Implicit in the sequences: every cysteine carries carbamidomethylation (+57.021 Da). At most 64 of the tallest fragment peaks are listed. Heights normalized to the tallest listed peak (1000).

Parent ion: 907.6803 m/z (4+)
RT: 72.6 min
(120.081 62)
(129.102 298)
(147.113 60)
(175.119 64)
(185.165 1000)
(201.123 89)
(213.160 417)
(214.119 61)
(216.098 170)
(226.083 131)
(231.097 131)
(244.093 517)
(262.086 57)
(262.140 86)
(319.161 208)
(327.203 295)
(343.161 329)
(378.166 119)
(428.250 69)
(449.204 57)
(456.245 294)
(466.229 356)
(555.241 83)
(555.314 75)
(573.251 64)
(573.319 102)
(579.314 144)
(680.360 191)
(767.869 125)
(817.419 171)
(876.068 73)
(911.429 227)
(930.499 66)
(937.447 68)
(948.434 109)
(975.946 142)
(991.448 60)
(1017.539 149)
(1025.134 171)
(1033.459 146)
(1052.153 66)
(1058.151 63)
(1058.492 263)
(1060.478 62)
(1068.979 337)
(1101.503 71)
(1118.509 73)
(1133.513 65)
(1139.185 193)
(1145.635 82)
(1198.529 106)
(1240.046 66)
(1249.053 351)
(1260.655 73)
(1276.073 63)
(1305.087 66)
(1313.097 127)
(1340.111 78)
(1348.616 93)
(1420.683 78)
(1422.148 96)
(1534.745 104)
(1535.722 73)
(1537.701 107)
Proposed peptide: LVNEVTEFAKTCVADESAENCDKSLHTLFGDK
Estimated confidence: almost certain, 99%
Modifications: only the fixed ones | Calculated monoisotopic mass: 3626.6869 Da | Mass error: +1.4 ppm | Matched intensity: 87% | Protein: Albumin (ALB, P02768) | Location: 66-97 | Precursor neutral mass: 3626.692 Da | Stretches of unproven order: L1-V2, S17-E19
Annotated peaks:
| m/z | ion |
|---|---|
| 120.081 | F immonium |
| 129.102 | y1-H2O |
| 147.113 | y1 |
| 185.165 | a2 |
| 201.123 | int. VT |
| 213.160 | b2 |
| 214.119 | int. VN |
| 216.098 | int. NE-CO |
| 226.083 | int. NE-H2O |
| 231.097 | int. TE |
| 244.093 | int. NE |
| 262.086 | int. TC |
| 262.140 | y2 |
| 319.161 | y3 |
| 327.203 | b3 |
| 343.161 | int. VNE |
| 378.166 | int. TEF |
| 428.250 | a4 |
| 449.204 | y4-NH3 |
| 456.245 | b4 |
| 466.229 | y4 |
| 555.314 | b5 |
| 573.319 | y10++ |
| 579.314 | y5 |
| 680.360 | y6 |
| 767.869 | y13++ |
| 817.419 | y7 |
| 911.429 | y16++ |
| 930.499 | y8 |
| 948.434 | y25+++ |
| 975.946 | y17++ |
| 991.448 | y26+++ |
| 1017.539 | y9 |
| 1025.134 | y27+++ |
| 1033.459 | y18++ |
| 1058.151 | y28+++ |
| 1068.979 | y19++ |
| 1118.509 | y20++ |
| 1139.185 | y30+++ |
| 1145.635 | y10 |
| 1198.529 | y21++ |
| 1240.046 | y22-H2O++ |
| 1249.053 | y22++ |
| 1260.655 | y11 |
| 1313.097 | y23++ |
| 1340.111 | y24-NH3++ |
| 1348.616 | y24++ |
| 1420.683 | y12 |
| 1422.148 | y25++ |

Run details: The sample material stems from Homo sapiens. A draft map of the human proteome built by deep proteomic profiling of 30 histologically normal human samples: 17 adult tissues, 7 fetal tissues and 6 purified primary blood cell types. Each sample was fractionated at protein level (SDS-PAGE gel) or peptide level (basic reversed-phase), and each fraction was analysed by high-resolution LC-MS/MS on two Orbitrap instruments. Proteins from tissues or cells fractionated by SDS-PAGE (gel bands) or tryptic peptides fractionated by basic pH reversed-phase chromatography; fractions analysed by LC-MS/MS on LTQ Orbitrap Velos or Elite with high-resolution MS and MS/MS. Conditions of this sample: clinical group: histologically normal; time: fetal; material: gut; extract: basic reversed-phase peptide fractionation; method: basic reversed-phase fractionation, LTQ Orbitrap Elite; fraction: 17. Protease: trypsin. Fragmentation was done with HCD.